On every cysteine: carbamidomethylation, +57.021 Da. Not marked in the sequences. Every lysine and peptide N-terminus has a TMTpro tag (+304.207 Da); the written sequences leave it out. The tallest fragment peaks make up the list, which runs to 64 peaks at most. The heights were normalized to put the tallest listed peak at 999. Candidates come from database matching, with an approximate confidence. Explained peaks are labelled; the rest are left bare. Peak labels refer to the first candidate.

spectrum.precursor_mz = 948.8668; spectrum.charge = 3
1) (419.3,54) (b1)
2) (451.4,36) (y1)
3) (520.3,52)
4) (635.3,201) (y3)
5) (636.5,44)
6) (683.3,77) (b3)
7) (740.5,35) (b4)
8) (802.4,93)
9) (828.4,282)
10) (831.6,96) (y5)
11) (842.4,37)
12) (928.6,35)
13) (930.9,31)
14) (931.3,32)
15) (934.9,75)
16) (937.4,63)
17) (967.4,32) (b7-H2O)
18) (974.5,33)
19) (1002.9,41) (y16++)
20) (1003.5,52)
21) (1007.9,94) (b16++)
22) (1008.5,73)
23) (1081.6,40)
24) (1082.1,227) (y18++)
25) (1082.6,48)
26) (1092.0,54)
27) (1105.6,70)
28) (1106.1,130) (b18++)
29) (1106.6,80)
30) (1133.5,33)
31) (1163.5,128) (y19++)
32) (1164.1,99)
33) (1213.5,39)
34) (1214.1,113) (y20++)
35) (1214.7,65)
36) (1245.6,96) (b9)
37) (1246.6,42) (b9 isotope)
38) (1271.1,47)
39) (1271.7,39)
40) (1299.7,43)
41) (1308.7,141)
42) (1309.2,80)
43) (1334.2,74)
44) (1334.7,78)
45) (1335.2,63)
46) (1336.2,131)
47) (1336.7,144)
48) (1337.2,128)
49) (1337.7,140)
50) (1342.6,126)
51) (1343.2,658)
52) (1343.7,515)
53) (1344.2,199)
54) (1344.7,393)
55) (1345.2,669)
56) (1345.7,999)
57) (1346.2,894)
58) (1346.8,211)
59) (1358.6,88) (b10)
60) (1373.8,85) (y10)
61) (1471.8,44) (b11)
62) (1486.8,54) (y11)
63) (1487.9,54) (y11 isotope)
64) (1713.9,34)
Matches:
1. NTYGTGSFLLLNTGNRPVPSK (probable)
Mods: only the fixed ones
Molecular formula: C115[13C]14H208N30[15N]4O37
Precursor error: -0.2 ppm
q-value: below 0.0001
Species: Streptomyces formicae

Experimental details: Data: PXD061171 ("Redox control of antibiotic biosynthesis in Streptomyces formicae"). Sample: Streptomyces formicae. Sample conditions: material: whole-cell biomass; medium: SFM agar; time: 5 days growth. The digesting enzyme was trypsin. Tandem mass spectra were obtained on Orbitrap Eclipse by means of CID fragmentation. The fragment scans are low resolution (about ±0.5 m/z).